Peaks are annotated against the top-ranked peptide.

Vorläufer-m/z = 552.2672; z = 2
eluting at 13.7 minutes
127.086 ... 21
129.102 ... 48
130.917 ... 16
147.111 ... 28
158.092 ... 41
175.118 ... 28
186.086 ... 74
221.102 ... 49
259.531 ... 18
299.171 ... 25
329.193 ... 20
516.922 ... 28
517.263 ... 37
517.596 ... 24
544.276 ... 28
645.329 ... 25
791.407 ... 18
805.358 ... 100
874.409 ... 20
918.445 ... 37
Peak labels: 805.358 (y7); 186.086 (b2); 158.092 (a2); 918.445 (y8); 175.118 (y1); 544.276 (y5); 299.171 (b3); 645.329 (y6); 329.193 (y3)
Ranking: {"NAIC(cam)TNTPGR": 0.99}
Modifications: carbamidomethylation on C4 | Calculated mass: 1102.5189 Da | Precursor error: +0.8 ppm | Bond coverage: 6 of 9 | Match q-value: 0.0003 | Protein match: Dendrite extension defective protein 1 (dex-1, P41950) | Residues the ladder does not order: N1-A2, N6-T7, P8-G9

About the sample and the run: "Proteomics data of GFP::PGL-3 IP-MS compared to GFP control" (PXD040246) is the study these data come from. Taxonomy: Caenorhabditis elegans. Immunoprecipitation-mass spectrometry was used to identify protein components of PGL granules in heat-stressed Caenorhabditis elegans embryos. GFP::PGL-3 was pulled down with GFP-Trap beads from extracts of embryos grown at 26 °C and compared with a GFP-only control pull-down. Recorded for this sample: material: embryos; treatment: heat stress (26 °C); extract: GFP-Trap immunoprecipitation. Protein digestion was performed with trypsin. Acquired on Orbitrap Exploris 480 with HCD.